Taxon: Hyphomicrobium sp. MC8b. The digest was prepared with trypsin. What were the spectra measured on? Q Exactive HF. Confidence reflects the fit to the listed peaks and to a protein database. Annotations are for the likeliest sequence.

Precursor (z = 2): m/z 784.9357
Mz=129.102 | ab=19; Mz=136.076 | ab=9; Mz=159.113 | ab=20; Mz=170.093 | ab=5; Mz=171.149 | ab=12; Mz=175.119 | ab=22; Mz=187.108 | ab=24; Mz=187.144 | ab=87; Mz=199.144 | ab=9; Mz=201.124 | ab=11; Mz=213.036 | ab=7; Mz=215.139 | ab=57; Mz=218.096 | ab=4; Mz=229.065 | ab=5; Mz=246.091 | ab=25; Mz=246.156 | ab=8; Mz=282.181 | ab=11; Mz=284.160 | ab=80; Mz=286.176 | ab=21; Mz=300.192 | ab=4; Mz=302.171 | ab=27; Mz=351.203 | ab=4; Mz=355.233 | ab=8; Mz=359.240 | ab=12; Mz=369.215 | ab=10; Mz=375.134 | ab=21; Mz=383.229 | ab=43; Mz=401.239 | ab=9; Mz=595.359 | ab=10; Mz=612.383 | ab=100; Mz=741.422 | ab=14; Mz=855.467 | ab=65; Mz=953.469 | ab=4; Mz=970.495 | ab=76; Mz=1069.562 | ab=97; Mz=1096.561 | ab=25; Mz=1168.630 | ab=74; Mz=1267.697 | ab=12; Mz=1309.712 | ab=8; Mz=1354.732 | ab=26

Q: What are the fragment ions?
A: 175.119 [y1 +R], 246.156 [y2 +A], 359.240 [y3 +L], 612.383 [y6 +PGV], 741.422 [y7 +E], 855.467 [y8 +N], 970.495 [y9 +D], 1069.562 [y10 +V], 1168.630 [y11 +V], 1267.697 [y12 +V], 1354.732 [y13 +S], 215.139 [b2 +TL], 302.171 [b3 +S], 401.239 [b4 +V], 595.359 [y6-NH3], 953.469 [y9-NH3], 284.160 [b3-H2O], 383.229 [b4-H2O], 187.144 [a2], 159.113 [int SV-CO], 171.149 [int VV-CO], 187.108 [int SV], 199.144 [int VV], 201.124 [int LS], 282.181 [int LSV-H2O], 286.176 [int SVV], 300.192 [int LSV]

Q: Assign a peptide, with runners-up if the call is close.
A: TLSVVVDNEPGVLAR (99%)